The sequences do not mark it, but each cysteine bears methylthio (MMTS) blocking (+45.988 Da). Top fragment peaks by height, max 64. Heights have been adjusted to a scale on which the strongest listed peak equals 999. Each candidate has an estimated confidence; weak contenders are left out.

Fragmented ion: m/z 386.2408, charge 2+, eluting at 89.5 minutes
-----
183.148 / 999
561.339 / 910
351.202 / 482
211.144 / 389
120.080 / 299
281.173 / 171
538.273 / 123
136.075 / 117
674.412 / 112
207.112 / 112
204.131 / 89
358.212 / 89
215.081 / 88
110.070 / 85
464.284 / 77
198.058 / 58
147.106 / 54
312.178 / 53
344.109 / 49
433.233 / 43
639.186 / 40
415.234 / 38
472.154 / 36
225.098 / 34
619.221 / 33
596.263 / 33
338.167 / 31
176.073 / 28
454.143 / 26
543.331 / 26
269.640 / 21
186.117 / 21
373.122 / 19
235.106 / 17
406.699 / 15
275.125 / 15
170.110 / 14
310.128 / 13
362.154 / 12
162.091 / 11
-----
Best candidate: PLPIFGK
Confidence in the match: very strong, 98%
Next best: nothing close
Formula: C39H62N8O8
Precursor error: -2.6 ppm
Intensity explained: 73%
Bonds covered: 4 of 6
Taxon: Heligmosomoides polygyrus
Observed mass: 770.467 Da
Peak labels: 183.148 (a2), 561.339 (y5), 351.202 (y3), 211.144 (b2), 120.080 (immonium F), 281.173 (y5^2), 204.131 (y2), 358.212 (int(PIF)), 464.284 (y4), 415.234 (int(PIFG))

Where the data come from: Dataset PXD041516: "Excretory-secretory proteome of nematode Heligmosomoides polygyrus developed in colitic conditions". Taxonomy: Heligmosomoides polygyrus bakeri. The sample: material: excretory-secretory products; time: L4 stage (6 days post infection). Digestion was done with trypsin. Acquisition was done on LTQ Orbitrap Elite.